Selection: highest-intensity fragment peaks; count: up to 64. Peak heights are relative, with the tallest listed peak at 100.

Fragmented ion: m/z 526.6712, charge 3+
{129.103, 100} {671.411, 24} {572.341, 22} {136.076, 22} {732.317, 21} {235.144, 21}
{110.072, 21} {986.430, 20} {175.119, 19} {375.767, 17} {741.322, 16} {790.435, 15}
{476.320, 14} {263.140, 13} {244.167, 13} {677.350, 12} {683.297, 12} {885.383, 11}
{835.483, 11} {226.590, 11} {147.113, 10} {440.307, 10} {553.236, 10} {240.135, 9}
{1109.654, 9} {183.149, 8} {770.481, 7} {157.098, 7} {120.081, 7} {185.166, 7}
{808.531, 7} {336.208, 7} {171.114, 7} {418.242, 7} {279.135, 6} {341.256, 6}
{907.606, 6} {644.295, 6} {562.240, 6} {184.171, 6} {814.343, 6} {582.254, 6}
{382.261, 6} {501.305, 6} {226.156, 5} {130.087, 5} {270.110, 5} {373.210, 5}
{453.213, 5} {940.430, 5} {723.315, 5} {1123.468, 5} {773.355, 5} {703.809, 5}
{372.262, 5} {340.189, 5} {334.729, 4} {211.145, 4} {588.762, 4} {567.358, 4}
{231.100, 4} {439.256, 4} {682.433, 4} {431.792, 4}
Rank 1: KVIKPELVVAEKPK (99%)
PTMs: none
Molecular formula: C74H132N18O19
Monoisotopic mass: 1576.9916 Da
Mass error: +0.1 ppm
Matched intensity: 35%
Bond coverage: 9 of 13
Order not shown by the fragments: K1-I3, P5-L7
Ion assignments: 129.103 -> y1-H2O | 671.411 -> y6 | 572.341 -> y5 | 244.167 -> y2 | 147.113 -> y1 | 1109.654 -> y10 | 770.481 -> y7 | 808.531 -> b7 | 336.208 -> y6++ | 341.256 -> b3 | 907.606 -> b8 | 501.305 -> y4 | 226.156 -> y2-H2O | 130.087 -> y1-NH3 | 372.262 -> y3 | 211.145 -> b2-NH3

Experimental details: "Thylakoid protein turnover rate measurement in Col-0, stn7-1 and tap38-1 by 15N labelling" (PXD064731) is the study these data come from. In terms of species, the sample is from Arabidopsis thaliana. Thylakoid proteins reduced (TCEP), alkylated (iodoacetamide), trypsin in-solution digest, C18 desalting; nano-LC (Ultimate 3000, PepMap C18) on Orbitrap Exploris 240 with a long acetonitrile gradient; 15N metabolic labelling for turnover. Recorded for this sample: strain: Col-0; genotype: wild type; treatment: 15N metabolic labelling. The sample was digested using trypsin. MS2 spectra: HCD, acquired on Orbitrap Exploris 240.